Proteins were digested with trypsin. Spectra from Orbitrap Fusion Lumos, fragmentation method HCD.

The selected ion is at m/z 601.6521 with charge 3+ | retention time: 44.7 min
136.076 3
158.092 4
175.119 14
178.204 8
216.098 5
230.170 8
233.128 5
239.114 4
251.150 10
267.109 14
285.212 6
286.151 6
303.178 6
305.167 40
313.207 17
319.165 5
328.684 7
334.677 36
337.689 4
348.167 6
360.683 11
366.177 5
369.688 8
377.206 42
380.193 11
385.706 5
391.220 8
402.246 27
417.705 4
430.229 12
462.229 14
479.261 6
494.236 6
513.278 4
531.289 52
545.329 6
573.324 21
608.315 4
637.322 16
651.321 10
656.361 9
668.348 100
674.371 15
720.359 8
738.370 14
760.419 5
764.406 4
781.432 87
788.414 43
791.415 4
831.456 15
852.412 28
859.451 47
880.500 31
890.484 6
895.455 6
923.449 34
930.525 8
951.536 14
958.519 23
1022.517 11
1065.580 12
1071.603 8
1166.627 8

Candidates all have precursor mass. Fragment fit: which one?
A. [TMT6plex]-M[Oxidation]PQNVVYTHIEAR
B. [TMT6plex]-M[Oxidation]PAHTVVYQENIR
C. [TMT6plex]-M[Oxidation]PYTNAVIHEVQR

C, sequence [TMT6plex]-M[Oxidation]PYTNAVIHEVQR. Compare the matched b and y ions: 2 for A, 4 for B and 18 for C.

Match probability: 99%
Labelled peaks: 136.08 imm. Y | 158.09 y(1)-NH3 | 175.12 y(1) | 216.10 internal-TN | 230.17 whole tag | 239.11 internal-HE-CO | 251.15 internal-IH | 267.11 internal-HE | 286.15 y(2)-NH3 | 303.18 y(2) | 334.68 y(5)++ | 348.17 internal-HEV-H2O | 366.18 internal-HEV | 377.21 b(1) | 380.19 internal-IHE | 391.22 y(6)++ | 402.25 y(3) | 479.26 internal-VIHE | 494.24 internal-HEVQ | 513.28 y(4)-H2O | 531.29 y(4) | 573.32 b(3)-CH4SO | 637.32 b(3) | 651.32 y(5)-NH3 | 668.35 y(5) | 674.37 b(4)-CH4SO | 720.36 b(4)-H2O | 738.37 b(4) | 764.41 y(6)-NH3 | 781.43 y(6) | 788.41 b(5)-CH4SO | 852.41 b(5) | 859.45 b(6)-CH4SO | 880.50 y(7) | 895.46 a(6) | 923.45 b(6) | 951.54 y(8) | 958.52 b(7)-CH4SO | 1022.52 b(7) | 1065.58 y(9) | 1071.60 b(8)-CH4SO | 1166.63 y(10)